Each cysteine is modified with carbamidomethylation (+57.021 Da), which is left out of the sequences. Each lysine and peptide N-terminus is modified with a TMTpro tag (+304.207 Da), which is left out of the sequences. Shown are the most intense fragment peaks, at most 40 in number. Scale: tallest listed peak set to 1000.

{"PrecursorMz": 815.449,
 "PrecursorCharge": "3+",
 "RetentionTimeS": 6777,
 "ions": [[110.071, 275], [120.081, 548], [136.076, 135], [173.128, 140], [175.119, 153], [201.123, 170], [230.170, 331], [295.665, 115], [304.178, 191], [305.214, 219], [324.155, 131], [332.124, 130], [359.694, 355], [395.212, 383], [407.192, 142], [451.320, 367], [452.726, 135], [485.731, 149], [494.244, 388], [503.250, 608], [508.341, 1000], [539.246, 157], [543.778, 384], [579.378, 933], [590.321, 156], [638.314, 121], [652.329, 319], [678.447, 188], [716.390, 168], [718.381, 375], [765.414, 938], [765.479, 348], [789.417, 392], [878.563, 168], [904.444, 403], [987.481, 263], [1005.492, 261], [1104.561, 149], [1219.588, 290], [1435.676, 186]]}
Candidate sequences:
- GNNQADTVDFSIISVAGK	very strong
Modified residues: only the fixed ones
Formula: C94[13C]14H176N24[15N]4O35
Calculated mass: 2443.3204 Da
Explained intensity: 53%
Protein match: Mediator of RNA polymerase II transcription subunit 1 (MED1, Q15648)
Residues: 922-939
Protein's organism: Homo sapiens
Observed mass: 2443.325 Da
Residues whose order the peaks leave open: G1-N3, F10-I12
What each peak is: 120.081 Imm-F, 173.128 internal TV-CO, 201.123 internal TV, 305.214 tag ion, 451.320 y1, 508.341 y2, 579.378 y3, 590.321 b3, 678.447 y4, 718.381 b4, 765.479 y5, 789.417 b5, 878.563 y6, 904.444 b6, 987.481 b7-H2O, 1005.492 b7, 1104.561 b8, 1219.588 b9, 1435.676 b11-H2O

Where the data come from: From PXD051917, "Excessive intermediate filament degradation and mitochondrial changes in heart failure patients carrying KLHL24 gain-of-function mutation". The specimen is from Homo sapiens. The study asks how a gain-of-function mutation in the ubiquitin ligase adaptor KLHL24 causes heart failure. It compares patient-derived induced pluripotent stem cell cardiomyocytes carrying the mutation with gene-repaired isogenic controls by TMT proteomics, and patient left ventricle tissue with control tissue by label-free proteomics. Digestion enzyme: trypsin. The instrument in this experiment was Orbitrap Exploris 480; ions were fragmented by HCD.